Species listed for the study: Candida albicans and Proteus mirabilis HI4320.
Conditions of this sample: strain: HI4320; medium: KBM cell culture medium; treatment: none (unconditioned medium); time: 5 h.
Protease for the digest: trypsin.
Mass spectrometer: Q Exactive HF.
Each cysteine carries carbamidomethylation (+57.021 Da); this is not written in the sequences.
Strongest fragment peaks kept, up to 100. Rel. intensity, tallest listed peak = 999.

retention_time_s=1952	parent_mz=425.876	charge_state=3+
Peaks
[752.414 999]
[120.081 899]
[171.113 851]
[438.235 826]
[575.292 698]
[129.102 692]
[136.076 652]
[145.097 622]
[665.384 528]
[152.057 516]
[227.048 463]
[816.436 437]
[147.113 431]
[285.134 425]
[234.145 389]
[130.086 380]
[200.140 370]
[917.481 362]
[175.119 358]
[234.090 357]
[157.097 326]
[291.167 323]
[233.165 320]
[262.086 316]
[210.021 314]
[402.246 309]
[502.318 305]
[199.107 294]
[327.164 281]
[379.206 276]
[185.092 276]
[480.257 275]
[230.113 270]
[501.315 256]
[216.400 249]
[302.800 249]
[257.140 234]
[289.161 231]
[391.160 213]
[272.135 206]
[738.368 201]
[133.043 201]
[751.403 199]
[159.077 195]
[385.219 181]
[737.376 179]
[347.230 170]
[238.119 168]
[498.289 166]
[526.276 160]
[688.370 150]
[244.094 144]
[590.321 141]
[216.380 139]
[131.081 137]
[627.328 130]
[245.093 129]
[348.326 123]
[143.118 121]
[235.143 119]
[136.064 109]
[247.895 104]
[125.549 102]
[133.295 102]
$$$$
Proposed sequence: TCPTGAIHFGSK
How sure: secure
Other candidates: none
Chemical formula: C55H86N16O17S | Calculated mass: 1274.6078 Da | Share of listed intensity explained: 36% | Bond coverage: 9 of 11 | Stretches of unproven order: T1-C2, G5-A6
What each peak is: 147.113 is y1, 234.145 is y2, 291.167 is y3, 438.235 is y4, 575.292 is y5, 688.370 is y6, 816.436 is y8, 917.481 is y9, 262.086 is b2, 129.102 is y1-H2O, 130.086 is y1-NH3, 234.090 is a2, 230.113 is internal TGA, 327.164 is internal PTGA, 379.206 is internal GAIH, 120.081 is immonium F, 133.043 is immonium C(cam)